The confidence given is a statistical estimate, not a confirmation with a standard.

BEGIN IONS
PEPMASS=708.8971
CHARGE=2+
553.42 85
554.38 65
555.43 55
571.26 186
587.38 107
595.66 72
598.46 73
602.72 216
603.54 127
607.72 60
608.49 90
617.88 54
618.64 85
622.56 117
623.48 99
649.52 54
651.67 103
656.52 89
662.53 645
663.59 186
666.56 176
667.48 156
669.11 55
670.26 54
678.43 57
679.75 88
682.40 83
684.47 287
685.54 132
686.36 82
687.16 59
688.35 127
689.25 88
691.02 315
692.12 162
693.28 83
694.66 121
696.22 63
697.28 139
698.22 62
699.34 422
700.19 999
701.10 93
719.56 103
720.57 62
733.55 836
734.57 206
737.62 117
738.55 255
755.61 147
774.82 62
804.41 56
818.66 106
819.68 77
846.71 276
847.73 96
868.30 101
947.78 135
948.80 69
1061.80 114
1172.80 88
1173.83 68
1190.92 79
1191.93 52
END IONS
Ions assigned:
mz,ion
662.53,y(5)
733.55,y(6) +A
846.71,y(7) +I
1061.80,y(9) +NT
1190.92,y(10) +E
684.47,b(6)
755.61,b(7) +A
1172.80,y(10)-H2O
553.42,b(5)-H2O
666.56,b(6)-H2O
737.62,b(7)-H2O
738.55,b(7)-NH3
947.78,y(8) or b(9)-H2O
700.19,prec-H2O++
663.59,y(5) isotope
685.54,b(6) isotope
734.57,y(6) isotope
847.73,y(7) isotope
1191.93,y(10) isotope
Likeliest peptide: IIENTIAPIYNR (prob. 0.99)
Mass error: +1.7 ppm
Explained intensity: 51%
Bond coverage: 5 of 11
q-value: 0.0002
Measured neutral mass: 1415.780 Da

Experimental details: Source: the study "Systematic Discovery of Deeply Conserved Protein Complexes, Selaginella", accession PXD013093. The biological source of the sample is Selaginella moellendorffii. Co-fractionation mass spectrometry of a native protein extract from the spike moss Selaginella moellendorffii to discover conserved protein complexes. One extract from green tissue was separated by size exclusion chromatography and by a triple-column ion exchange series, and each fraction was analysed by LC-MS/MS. Sample details: run type: fraction series; material: green tissue; extract: native protein extract, size exclusion chromatography; fraction: SEC fraction 05. The digesting enzyme was trypsin. Data were collected on Orbitrap Fusion Lumos. Expect fragment mass errors of up to 0.5 m/z.